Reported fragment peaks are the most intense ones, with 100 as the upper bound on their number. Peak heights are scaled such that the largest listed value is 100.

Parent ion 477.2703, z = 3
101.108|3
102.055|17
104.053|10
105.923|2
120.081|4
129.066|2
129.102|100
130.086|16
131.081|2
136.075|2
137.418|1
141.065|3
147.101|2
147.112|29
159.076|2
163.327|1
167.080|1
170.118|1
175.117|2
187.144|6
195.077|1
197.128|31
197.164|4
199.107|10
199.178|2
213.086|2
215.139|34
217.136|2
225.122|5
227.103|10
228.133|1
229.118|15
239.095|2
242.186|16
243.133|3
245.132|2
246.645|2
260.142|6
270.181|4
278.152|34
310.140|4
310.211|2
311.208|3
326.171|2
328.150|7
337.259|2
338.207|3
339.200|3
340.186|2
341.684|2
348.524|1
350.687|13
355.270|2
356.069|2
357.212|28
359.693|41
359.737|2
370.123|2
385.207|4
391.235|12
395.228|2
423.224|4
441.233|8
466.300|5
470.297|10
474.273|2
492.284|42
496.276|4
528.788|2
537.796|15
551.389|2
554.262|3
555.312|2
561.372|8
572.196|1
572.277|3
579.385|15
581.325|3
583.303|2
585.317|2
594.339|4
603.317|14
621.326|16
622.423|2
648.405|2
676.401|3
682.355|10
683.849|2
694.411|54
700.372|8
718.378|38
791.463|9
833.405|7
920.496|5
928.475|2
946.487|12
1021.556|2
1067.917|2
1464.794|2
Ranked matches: {"ELLKLDPETLMK": "99%"}
Chemical formula: C64H112N14O20S; Mass error: -0.5 ppm; Backbone bonds with an ion: 10 of 11; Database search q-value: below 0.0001; Precursor neutral mass: 1428.789 Da
Fragment assignments: 147.112 -> y(1)+, 278.152 -> y(2)+, 391.235 -> y(3)+, 492.284 -> y(4)+, 246.645 -> y(4)++, 621.326 -> y(5)+, 718.378 -> y(6)+, 359.693 -> y(6)++, 833.405 -> y(7)+, 946.487 -> y(8)+, 537.796 -> y(9)++, 594.339 -> y(10)++, 243.133 -> b(2)+, 129.102 -> y(1)-H2O+, 130.086 -> y(1)-NH3+, 260.142 -> y(2)-H2O+, 474.273 -> y(4)-H2O+, 603.317 -> y(5)-H2O+, 700.372 -> y(6)-H2O+, 350.687 -> y(6)-H2O++, 928.475 -> y(8)-H2O+, 528.788 -> y(9)-H2O++, 225.122 -> b(2)-H2O+, 338.207 -> b(3)-H2O+, 466.300 -> b(4)-H2O+, 579.385 -> b(5)-H2O+, 694.411 -> b(6)-H2O+, 791.463 -> b(7)-H2O+, 1021.556 -> b(9)-H2O+, 102.055 -> a(1)+, 215.139 -> a(2)+, 199.107 -> int. PE-CO, 213.086 -> int. DP, 217.136 -> int. LM-CO, 227.103 -> int. PE, 229.118 -> int. LD, 242.186 -> int. LK, 245.132 -> int. LM, 310.140 -> int. PET-H2O, 326.171 -> int. LDP, 328.150 -> int. PET, 355.270 -> int. LLK, 357.212 -> int. KLD, 441.233 -> int. PETL, 470.297 -> int. LKLD, 572.277 -> int. PETLM, 101.108 -> K immonium, 104.053 -> M immonium

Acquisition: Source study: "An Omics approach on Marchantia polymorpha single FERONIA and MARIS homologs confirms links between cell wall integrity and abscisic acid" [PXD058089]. Organism(s): Marchantia polymorpha. Sample details: run type: fraction series; material: thallus with rhizoids; pooled conditions: Tak-1, Tak-2, Mpfer-1, Mpmri-1; extract: strong cation exchange fractionation; fraction: SCX fraction 8. For digestion, trypsin was used. Note that the data were acquired on Q Exactive Plus with HCD fragmentation.